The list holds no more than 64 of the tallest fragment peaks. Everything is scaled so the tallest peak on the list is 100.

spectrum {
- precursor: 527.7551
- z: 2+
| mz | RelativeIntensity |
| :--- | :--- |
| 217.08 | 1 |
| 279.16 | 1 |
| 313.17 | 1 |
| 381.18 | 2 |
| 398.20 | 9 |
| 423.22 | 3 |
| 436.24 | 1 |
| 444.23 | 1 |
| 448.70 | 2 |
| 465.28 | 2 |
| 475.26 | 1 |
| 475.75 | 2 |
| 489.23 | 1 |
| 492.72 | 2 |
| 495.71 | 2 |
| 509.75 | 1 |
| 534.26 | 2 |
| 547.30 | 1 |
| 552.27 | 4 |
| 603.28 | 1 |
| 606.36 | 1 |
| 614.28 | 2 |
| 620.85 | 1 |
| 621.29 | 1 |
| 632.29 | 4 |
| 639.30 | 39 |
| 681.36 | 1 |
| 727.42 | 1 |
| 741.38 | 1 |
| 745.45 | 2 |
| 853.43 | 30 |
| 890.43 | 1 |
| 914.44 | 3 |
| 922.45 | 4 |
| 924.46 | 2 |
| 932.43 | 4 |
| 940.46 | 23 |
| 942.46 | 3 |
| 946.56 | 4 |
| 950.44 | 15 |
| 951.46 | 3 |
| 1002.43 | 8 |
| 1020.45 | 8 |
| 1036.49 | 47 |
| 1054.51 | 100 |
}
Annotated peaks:
m/z 423.22: y3 +FEK
m/z 552.27: y4 +E
m/z 639.30: y5 +S
m/z 853.43: y6 +K[+86.0368]
m/z 940.46: y7 +S
m/z 632.29: b5
m/z 534.26: y4-H2O
m/z 621.29: y5-H2O
m/z 922.45: y7-H2O
m/z 398.20: b3-H2O
m/z 614.28: b5-H2O
m/z 381.18: b6-H2O^2+
m/z 1054.51: parent
Putative peptide: NSK[+86.0368]SEFEK
Confidence: highly likely, 90%
Calculated mass: 1053.4979 Da
Share of listed intensity explained: 64%
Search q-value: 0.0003
Protein's organism: Mus musculus
Observed mass: 1053.496 Da
Order not fixed by the main ion series: F6-K8

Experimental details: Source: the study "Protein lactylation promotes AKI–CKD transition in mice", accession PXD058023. Sample source (organism): Mus musculus. Recorded for this sample: material: kidney. Digestion: trypsin. These spectra were measured on timsTOF Pro. Multiply charged fragments may be listed at their singly charged m/z, since the data were charge-deconvoluted.